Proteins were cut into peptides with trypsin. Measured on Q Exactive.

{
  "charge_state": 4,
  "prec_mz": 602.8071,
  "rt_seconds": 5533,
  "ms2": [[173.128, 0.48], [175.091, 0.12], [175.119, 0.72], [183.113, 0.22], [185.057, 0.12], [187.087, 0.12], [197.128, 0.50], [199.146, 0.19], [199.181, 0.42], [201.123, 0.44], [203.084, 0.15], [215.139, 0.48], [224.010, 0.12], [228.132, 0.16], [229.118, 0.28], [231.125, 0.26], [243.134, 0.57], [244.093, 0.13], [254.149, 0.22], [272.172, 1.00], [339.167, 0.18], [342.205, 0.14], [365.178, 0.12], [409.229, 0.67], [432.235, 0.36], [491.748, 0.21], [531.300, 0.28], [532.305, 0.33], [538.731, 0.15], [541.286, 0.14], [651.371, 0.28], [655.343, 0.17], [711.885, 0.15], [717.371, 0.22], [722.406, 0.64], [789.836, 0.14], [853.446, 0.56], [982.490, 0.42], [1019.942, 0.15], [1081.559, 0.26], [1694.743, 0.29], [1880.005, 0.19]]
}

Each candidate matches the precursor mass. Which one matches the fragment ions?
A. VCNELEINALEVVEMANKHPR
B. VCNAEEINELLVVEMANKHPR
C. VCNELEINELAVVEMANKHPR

Candidate A, VCNELEINALEVVEMANKHPR. The number of matched b and y ions is 13 for A, 11 for B and 11 for C.

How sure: 0.99
Peaks accounted for:
- y(1), 175.119
- y(2), 272.172
- y(3), 409.229
- y(5), 651.371
- y(6), 722.406
- y(7), 853.446
- y(8), 982.490
- y(8)^2, 491.748
- y(9), 1081.559
- y(9)^2, 541.286
- y(11)^2, 655.343
- y(12)^2, 711.885
- b(2), 203.084
- a(2), 175.091
- internal VV, 199.146
- internal EV-28, 201.123
- internal EL-28, 215.139
- internal EV, 229.118
- internal EL, 243.134
- internal NE, 244.093
- internal LEV, 342.205